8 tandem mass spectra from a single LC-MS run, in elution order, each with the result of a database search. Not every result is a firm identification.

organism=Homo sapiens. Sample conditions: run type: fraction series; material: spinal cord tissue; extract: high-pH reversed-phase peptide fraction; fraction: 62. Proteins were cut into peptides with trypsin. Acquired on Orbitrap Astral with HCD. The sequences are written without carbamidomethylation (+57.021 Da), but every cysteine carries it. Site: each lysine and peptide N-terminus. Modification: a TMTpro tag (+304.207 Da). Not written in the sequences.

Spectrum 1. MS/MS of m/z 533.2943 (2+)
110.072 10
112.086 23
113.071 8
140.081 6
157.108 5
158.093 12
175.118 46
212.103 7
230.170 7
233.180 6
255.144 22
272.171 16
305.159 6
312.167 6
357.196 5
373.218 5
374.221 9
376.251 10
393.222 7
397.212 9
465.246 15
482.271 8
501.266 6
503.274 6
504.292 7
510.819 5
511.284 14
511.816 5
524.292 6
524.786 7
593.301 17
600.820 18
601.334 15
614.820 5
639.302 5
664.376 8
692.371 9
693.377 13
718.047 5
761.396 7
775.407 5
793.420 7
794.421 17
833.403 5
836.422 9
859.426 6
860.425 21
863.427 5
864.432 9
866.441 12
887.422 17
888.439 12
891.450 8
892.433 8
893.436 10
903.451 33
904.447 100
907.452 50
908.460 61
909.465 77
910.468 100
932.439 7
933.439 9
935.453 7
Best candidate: unidentified

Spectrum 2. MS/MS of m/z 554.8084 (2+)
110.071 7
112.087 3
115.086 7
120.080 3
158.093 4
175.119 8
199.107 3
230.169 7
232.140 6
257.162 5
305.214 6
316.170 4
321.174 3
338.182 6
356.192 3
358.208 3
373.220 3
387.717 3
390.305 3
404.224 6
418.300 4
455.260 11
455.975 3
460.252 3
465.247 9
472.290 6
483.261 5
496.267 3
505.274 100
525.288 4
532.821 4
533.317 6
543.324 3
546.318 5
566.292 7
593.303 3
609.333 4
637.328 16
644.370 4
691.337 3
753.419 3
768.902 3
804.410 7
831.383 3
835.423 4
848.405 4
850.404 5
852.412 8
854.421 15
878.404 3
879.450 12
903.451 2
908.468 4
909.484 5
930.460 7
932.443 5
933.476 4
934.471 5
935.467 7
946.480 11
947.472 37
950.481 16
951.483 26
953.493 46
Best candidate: CTAPTRV, likely
Assigned peaks: b3 637.328; y4-NH3 455.260; b1 465.247; b2 566.292; y4 472.290; tag ion 305.214; y2-NH3 257.162; y6 644.370; b5 835.423; a3 609.333; imm. R-NH3 112.087; y5 543.324; y3-NH3 358.208; b6^2 496.267

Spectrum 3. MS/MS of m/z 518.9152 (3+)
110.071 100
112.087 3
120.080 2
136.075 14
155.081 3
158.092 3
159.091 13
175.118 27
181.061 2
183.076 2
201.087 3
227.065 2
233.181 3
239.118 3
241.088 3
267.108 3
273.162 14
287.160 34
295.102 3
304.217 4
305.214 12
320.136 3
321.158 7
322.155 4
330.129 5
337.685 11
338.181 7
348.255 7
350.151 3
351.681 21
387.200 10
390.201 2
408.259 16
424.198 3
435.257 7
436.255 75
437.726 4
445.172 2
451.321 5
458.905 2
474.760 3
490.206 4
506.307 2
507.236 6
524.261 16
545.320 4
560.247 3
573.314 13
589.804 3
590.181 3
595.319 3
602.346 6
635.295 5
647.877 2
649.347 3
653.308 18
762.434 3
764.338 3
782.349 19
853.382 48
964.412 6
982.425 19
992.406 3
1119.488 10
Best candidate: MHEAEEWYR, near certain
Intensity explained: 82%; Specificity: one end was not made by the enzyme
Assigned peaks: imm. H 110.071; b1 436.255; y6 853.382; b2^2 287.160; y1 175.118; b3^2 351.681; y7 982.425; y5 782.349; y4 653.308; a1 408.259; y3 524.261; imm. Y 136.075; b2 573.314; imm. W 159.091; tag ion 305.214; y8 1119.488; b4^2 387.200; y2 338.181; y2-NH3 321.158; y7-H2O 964.412; y3-NH3 507.236; int. EAE 330.129; y4-H2O 635.295; int. WY-CO 322.155; a2 545.320; int. HE 267.108; int. EA 201.087; int. WY 350.151; y5-H2O 764.338; y1-NH3 158.092; y8^2 560.247; imm. R-NH3 112.087; int. EEW 445.172; int. EA-H2O 183.076

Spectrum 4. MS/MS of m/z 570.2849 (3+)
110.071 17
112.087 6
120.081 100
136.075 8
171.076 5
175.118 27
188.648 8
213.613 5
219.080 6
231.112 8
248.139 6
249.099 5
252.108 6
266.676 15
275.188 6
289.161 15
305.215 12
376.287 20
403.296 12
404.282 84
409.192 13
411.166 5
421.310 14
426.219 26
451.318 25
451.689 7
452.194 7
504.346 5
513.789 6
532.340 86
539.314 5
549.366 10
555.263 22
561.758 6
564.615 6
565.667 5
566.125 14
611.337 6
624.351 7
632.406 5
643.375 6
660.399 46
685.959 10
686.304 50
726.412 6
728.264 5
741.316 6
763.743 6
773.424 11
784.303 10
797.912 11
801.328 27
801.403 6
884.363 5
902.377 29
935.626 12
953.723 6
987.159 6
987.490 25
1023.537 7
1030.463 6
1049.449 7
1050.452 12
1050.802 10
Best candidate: VQQFTDMEHNR, near certain
Intensity explained: 67%; Specificity: one end was not made by the enzyme
Assigned peaks: imm. F 120.081; b2 532.340; b1 404.282; y5 686.304; b3 660.399; y7 902.377; y6 801.328; y1 175.118; y3 426.219; y4 555.263; a1 376.287; imm. H 110.071; y2 289.161; y3-NH3 409.192; tag ion 305.215; y6-NH3 784.303; y7^2 iso1 452.194; b6 1023.537; y8 1049.449; y7^2 451.689; imm. R-NH3 112.087; int. HN 252.108; b3-NH3 643.375; a3 632.406; y3^2 213.613; y7-H2O 884.363; a2 504.346

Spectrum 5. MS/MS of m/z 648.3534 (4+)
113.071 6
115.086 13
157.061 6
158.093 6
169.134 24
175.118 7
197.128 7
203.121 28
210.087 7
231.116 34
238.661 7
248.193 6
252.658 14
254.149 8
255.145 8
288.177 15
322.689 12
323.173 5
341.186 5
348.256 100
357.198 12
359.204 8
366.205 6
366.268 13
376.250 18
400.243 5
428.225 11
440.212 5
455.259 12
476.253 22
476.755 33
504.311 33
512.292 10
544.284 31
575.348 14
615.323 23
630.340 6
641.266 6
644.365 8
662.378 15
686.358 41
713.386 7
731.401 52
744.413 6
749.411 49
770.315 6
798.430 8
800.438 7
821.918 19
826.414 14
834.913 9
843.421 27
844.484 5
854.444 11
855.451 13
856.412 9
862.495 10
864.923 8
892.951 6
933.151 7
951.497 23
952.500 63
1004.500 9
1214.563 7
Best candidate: AQASSIPVGSRCEVRAAGQSPR with an M+2 precursor, very likely
Intensity explained: 46%
Assigned peaks: a1 348.256; b5-H2O 731.401; b5 749.411; y7 686.358; b2 504.311; y5 544.284; int. PV-CO 169.134; y6 615.323; b1 376.250; b4 662.378; b3 575.348; b6 862.495; y3 359.204; b4-H2O 644.365; int. PVG 254.149; y2-NH3 255.145; int. PV 197.128; y1 175.118; y1-NH3 158.093; b6-H2O 844.484

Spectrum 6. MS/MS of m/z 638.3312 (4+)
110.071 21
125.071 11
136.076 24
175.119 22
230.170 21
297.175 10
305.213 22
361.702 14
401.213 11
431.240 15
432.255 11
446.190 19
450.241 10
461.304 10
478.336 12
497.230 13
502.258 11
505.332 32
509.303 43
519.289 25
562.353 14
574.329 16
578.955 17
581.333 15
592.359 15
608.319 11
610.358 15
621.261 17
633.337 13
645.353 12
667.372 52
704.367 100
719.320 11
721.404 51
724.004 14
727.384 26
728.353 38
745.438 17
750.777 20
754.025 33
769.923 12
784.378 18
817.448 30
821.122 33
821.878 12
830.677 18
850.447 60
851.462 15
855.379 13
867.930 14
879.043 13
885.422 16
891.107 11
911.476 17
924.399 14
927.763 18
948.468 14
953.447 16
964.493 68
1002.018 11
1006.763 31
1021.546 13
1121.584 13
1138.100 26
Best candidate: GFTGIDSDYEKPETPER with an M+1 precursor, near certain
Intensity explained: 26%
Assigned peaks: b7-H2O 964.493; b4 667.372; b2 509.303; y6 728.353; imm. Y 136.076; y1 175.119; tag ion 305.213; b11^2 911.476; y12^2 885.422; b3 610.358; y8^2 645.353; y3 401.213; y4 502.258

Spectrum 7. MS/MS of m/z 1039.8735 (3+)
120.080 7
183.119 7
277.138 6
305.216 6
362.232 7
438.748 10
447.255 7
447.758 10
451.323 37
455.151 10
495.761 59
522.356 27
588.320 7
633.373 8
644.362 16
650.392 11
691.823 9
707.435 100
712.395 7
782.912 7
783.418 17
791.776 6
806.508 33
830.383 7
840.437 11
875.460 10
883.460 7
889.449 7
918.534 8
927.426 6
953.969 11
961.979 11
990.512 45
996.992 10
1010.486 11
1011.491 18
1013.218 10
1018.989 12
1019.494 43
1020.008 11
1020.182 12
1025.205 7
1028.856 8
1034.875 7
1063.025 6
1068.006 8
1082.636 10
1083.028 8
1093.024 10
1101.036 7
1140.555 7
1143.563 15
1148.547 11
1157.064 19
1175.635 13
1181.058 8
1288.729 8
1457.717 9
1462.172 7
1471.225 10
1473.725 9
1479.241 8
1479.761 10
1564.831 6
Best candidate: TSRPEN(deam)AIIYNNNEDFQVGQAK, toss-up
Assigned peaks: y4 707.435; b6^2 495.761; b6 990.512; y1 451.323; y5 806.508; y2 522.356; b9^2 644.362; b15^2 1018.989; b15-NH3^2 1010.486; b11^2 782.912; imm. F 120.080; b11 1564.831; tag ion 305.216

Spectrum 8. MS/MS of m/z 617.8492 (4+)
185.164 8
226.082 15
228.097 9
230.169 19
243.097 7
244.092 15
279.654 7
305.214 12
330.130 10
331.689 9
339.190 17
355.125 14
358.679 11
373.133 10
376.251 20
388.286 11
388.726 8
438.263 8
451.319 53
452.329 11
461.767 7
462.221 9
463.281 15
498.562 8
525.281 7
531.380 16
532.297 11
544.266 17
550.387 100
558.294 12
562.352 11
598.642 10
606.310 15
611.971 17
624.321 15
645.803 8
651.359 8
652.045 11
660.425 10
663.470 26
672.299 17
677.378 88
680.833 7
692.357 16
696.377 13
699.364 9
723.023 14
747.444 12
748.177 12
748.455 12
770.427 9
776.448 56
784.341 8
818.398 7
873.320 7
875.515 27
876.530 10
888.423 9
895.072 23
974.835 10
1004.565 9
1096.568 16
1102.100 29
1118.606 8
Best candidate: ASVDVVENEEASASIIVK, near certain
Intensity explained: 46%; Specificity: one end was not made by the enzyme
Assigned peaks: y2 550.387; b4 677.378; b5 776.448; y1 451.319; b6 875.515; y3 663.470; b1 376.251; b2 463.281; int. ENE-H2O 355.125; tag ion 305.214; a5 748.455; b3 562.352; int. ENE 373.133; int. EEA 330.130; b7 1004.565; b8 1118.606